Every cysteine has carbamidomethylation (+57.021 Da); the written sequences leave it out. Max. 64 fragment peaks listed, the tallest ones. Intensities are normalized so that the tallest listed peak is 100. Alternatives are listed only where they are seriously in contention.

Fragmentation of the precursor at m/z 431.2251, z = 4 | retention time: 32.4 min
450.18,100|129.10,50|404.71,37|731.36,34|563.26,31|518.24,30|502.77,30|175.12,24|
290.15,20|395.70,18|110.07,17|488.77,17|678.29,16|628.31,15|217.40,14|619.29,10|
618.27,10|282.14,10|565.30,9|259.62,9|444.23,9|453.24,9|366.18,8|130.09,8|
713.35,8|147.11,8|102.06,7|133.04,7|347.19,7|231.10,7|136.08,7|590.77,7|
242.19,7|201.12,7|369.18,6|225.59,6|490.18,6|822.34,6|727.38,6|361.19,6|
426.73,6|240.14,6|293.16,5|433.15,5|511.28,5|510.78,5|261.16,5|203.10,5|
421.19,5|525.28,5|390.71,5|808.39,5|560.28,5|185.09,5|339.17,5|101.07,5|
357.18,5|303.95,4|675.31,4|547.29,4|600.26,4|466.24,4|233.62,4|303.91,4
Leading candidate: RELHGQSPVVTPCNK
Match confidence: near certain, 99%
PTMs: only the fixed ones
Chemical formula: C72H120N24O23S
Error: +2.0 ppm
Intensity explained: 36%
Bonds covered: 9 of 14
Protein: Cleavage and polyadenylation specificity factor subunit 6 (Cpsf6, Q6NVF9)
Position in protein: 147-161
Taxon: Mus musculus
Neutral mass: 1720.871 Da
Assignments: 101.07 -> imm Q, 102.06 -> imm E, 110.07 -> imm H, 129.10 -> y1-H2O, 130.09 -> y1-NH3, 133.04 -> imm C(cam), 147.11 -> y1, 259.62 -> y4++, 261.16 -> y2, 361.19 -> b6++, 395.70 -> b7-H2O++, 404.71 -> b7++, 421.19 -> y3, 426.73 -> prec-H2O++++, 444.23 -> b8-H2O++, 453.24 -> b8++, 502.77 -> b9++, 518.24 -> y4, 619.29 -> y5

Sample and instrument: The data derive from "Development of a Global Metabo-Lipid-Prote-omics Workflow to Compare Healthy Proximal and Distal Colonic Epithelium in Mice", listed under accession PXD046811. Taxon: Mus musculus. The digesting enzyme was trypsin. The spectra come from Q Exactive HF-X, and fragmentation was by HCD.